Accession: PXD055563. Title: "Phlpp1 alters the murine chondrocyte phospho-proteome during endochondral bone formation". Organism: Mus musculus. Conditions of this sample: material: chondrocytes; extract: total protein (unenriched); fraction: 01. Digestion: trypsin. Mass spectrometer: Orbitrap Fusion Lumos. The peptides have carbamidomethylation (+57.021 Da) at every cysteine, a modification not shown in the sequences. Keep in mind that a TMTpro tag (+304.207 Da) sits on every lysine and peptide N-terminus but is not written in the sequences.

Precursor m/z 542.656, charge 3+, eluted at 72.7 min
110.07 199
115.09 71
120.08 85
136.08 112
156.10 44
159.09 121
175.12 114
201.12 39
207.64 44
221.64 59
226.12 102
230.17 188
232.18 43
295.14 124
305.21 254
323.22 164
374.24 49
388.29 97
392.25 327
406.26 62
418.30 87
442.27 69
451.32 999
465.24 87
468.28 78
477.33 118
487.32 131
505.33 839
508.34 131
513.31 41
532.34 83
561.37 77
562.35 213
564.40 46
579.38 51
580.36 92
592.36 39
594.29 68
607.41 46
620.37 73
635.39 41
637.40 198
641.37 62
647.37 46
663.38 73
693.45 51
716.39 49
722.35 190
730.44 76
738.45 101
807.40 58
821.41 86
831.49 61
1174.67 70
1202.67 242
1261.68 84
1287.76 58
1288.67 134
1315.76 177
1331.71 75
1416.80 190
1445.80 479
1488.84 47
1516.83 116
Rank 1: SIPQSATWK
Probability correct: 99%
PTMs: only the fixed ones
Intensity explained: 38%
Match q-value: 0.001
Taxon: Mus musculus
Neutral mass: 1624.946 Da
Residues whose order the peaks leave open: P3-Q4, S5-A6
Interpreted peaks: 451.32 y1 | 637.40 y2 | 738.45 y3 | 392.25 b1 | 505.33 b2 | 730.44 b4 | 620.37 y2-NH3 | 487.32 b2-H2O | 477.33 a2 | 159.09 immonium W | 305.21 cleaved tag